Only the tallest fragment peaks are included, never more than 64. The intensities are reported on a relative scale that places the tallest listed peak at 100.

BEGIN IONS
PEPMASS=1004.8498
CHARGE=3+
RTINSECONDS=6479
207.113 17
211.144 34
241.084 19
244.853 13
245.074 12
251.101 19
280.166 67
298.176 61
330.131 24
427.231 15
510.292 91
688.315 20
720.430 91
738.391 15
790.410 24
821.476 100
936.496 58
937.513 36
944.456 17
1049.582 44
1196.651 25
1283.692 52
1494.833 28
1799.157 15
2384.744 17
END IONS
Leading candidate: VDKETDELIAEEFPLSFLDTPISYLK - 90%
Modified residues: none; Chemical formula: C139H214N28O46; Calculated mass: 3011.5267 Da; Precursor mass error: +0.3 ppm; Intensity explained: 75%; Cleavages seen: 8 of 25; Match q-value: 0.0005; Protein match: Branched-chain amino acid aminotransferase (BG04_2766, A0A0B6AHD1); Taxon: Priestia megaterium; Observed mass: 3011.528 Da; Stretches of unproven order: V1-D6, E7-L15, P21-I22, S23-K26
Peaks accounted for: PL internal (211.144) | SY internal (251.101) | PLS-18 internal (280.166) | PLS internal (298.176) | AEE internal (330.131) | y(4) (510.292) | b(6) (688.315) | y(6) (720.430) | y(7) (821.476) | y(8) (936.496) | y(9) (1049.582) | y(10) (1196.651) | y(11) (1283.692)

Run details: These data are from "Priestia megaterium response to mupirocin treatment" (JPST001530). This sample is of Priestia megaterium NBRC 15308 = ATCC 14581 origin. Conditions of this sample: strain: NBRC 15308 (ATCC 14581). The digest was prepared with trypsin. Acquired on Q Exactive.